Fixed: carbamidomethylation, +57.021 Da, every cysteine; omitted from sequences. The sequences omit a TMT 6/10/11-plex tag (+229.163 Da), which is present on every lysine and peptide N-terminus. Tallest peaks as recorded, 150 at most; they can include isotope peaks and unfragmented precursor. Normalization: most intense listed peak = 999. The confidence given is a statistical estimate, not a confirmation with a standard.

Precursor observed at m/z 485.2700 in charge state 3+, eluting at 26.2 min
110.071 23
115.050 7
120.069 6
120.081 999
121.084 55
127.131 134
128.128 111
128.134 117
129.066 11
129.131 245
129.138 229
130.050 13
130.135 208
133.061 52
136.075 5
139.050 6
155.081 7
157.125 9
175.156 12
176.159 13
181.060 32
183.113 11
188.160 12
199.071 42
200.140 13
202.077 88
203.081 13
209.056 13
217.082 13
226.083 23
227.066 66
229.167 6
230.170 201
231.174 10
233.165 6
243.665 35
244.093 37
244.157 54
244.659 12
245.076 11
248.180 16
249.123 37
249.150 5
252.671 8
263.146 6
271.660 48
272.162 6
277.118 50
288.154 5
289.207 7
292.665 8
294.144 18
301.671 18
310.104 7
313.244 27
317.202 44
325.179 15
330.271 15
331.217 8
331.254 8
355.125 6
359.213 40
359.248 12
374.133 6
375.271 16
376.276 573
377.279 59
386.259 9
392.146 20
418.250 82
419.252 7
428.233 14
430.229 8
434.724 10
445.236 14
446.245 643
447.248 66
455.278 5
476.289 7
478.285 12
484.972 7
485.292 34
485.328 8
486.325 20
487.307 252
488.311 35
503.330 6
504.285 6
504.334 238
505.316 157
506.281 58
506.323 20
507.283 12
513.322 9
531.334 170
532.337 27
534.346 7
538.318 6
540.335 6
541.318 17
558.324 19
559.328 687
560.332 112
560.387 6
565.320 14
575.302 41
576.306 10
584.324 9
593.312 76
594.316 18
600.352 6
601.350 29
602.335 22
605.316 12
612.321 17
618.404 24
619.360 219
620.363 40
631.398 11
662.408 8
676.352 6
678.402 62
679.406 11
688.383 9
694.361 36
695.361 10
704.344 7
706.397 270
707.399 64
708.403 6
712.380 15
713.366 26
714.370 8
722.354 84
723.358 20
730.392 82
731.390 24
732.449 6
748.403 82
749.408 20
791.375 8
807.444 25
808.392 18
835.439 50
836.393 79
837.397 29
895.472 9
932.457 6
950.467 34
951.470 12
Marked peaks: Imm-F = 120.081, Imm-F iso1 = 121.084, reporter = 127.131, reporter = 128.128, reporter = 128.134, reporter = 129.131, reporter = 129.138, reporter = 130.135, internal ED-CO = 217.082, internal ED-H2O = 227.066, cleaved tag = 230.170, cleaved tag iso1 = 231.174, internal DQ = 244.093, y2-NH3 2+ = 244.157, y2-NH3 2+ iso1 = 244.659, internal ED = 245.076, internal FE-CO = 249.123, y2 2+ = 252.671, internal FE = 277.118, a1 = 289.207, y3-NH3 2+ = 301.671, b1 = 317.202, y1-NH3 = 359.248, internal FED-H2O = 374.133, y1 = 376.276, y1 iso1 = 377.279, internal FED = 392.146, a2 = 418.250, a2 iso1 = 419.252, b2-H2O = 428.233, b2 = 446.245, b2 iso1 = 447.248, y2-H2O = 486.325, y2-NH3 = 487.307, y2-NH3 iso1 = 488.311, y2 = 504.334, a3 = 531.334, a3 iso1 = 532.337, b3-H2O = 541.318, b3 = 559.328, b3 iso1 = 560.332, y3-H2O = 601.350, y3-NH3 = 602.335, y3 = 619.360, y3 iso1 = 620.363, a4 = 678.402, a4 iso1 = 679.406, b4-H2O = 688.383, b4 = 706.397, b4 iso1 = 707.399, b4 iso2 = 708.403, y4-H2O = 730.392, y4-H2O iso1 = 731.390, y4 = 748.403, y4 iso1 = 749.408, a5 = 807.444, b5 = 835.439, y5 = 895.472, b6-H2O = 932.457, b6 = 950.467, b6 iso1 = 951.470
Proposed sequence: SEIFEDQK 99%
Modifications: only the fixed ones | Molecular formula: C59[13C]8H106N12[15N]2O21 | Theoretical neutral mass: 1452.7866 Da | Share of listed intensity explained: 80% | Backbone bonds with an ion: 7 of 7 | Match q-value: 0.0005 | Source protein: Trehalase (EU348_06020, A0A411DK96) | Residues: 20-27 | Precursor neutral mass: 1452.788 Da | Residues whose order the peaks leave open: none

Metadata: In terms of species, the sample is from Chryseobacterium sp. P567. The sample: strain: WX1; material: cells; time: 24 h; medium: doxycycline degradation medium. Digestion protease: trypsin. Data were collected with HCD fragmentation on Orbitrap Exploris 480.